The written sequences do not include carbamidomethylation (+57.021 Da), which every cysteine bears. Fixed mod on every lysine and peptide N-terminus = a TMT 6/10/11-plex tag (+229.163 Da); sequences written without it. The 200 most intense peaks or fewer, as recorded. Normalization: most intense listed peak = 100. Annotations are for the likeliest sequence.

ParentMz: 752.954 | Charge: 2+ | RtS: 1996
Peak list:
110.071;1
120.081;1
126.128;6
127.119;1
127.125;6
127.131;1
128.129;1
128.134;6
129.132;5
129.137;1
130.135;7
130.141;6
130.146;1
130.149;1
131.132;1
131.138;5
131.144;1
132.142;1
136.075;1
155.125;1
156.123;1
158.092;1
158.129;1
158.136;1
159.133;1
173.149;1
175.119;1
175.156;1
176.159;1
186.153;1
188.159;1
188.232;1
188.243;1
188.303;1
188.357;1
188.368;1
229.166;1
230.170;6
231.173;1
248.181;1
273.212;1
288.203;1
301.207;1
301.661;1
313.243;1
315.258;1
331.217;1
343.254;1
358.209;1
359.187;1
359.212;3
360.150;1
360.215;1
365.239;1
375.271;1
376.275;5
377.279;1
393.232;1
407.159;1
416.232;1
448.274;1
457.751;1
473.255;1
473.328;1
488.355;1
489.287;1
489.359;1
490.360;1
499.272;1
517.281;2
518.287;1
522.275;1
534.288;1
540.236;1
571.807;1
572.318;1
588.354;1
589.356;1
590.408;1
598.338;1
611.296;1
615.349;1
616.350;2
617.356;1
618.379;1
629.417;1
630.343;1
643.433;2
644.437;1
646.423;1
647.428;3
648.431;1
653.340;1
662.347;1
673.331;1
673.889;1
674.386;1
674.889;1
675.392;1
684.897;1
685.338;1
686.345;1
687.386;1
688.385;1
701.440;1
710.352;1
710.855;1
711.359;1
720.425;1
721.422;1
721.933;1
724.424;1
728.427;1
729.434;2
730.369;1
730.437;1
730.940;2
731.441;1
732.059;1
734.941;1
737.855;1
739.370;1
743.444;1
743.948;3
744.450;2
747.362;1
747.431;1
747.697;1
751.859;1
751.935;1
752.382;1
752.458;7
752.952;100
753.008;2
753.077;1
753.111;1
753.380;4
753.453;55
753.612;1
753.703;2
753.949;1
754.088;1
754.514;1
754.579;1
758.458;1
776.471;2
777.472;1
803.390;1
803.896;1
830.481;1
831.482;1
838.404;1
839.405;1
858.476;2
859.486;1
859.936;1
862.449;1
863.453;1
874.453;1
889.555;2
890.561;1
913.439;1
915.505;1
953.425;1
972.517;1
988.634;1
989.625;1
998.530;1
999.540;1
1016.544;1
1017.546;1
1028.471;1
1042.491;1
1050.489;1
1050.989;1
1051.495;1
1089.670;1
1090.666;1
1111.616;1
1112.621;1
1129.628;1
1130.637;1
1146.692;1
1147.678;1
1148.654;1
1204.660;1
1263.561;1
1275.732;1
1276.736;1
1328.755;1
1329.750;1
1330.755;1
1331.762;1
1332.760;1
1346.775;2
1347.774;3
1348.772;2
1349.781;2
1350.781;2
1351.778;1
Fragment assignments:
mz,ion
376.28,y1
489.36,y2
590.41,y3
647.43,y4
776.47,y5
889.56,y6
1089.67,y8
1146.69,y9
359.21,b1
416.23,b2
517.28,b3
616.35,b4
729.43,b5
858.48,b6
915.51,b7
1016.54,b8
1129.63,b9
629.42,y4-H2O
758.46,y5-H2O
499.27,b3-H2O
598.34,b4-H2O
998.53,b8-H2O
1111.62,b9-H2O
331.22,a1
489.29,a3
588.35,a4
701.44,a5
830.48,a6
743.95,precursor-H2O^2+
752.95,precursor^2+
230.17,intact tag
126.13,reporter
127.12,reporter
127.13,reporter
127.13,reporter
128.13,reporter
128.13,reporter
129.13,reporter
129.14,reporter
130.14,reporter
130.14,reporter
130.15,reporter
131.13,reporter
131.14,reporter
131.14,reporter
132.14,reporter 13C
231.17,intact tag 13C
360.22,b1 13C
377.28,y1 13C
490.36,y2 13C
518.29,b3 13C
589.36,a4 13C
617.36,b4 13C
648.43,y4 13C
730.44,b5 13C
744.45,precursor-H2O^2+ 13C
777.47,y5 13C
831.48,a6 13C
859.49,b6 13C
890.56,y6 13C
999.54,b8-H2O 13C
1017.55,b8 13C
1090.67,y8 13C
1112.62,b9-H2O 13C
1130.64,b9 13C
Candidate peptides:
* EGTVLEGTIK (99%)
Molecular formula: C61[13C]8H119N13[15N]2O21
Theoretical neutral mass: 1503.8914 Da
Bonds covered: 9 of 9
Source protein: Small ribosomal subunit protein bS1 (DQK91_03295, A0A6P1ZKT8)
Protein positions: 379-388
Species: Oceanidesulfovibrio marinus
Precursor neutral mass: 1503.893 Da
Specificity: one end was not made by the enzyme

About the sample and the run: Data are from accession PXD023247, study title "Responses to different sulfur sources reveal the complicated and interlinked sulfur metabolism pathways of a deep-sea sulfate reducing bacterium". The origin of the sample is Oceanidesulfovibrio marinus. Sample conditions: run type: fraction series; strain: CS1; material: cells. Protein cleavage by trypsin. Instrument: Q Exactive Plus; fragmentation: HCD.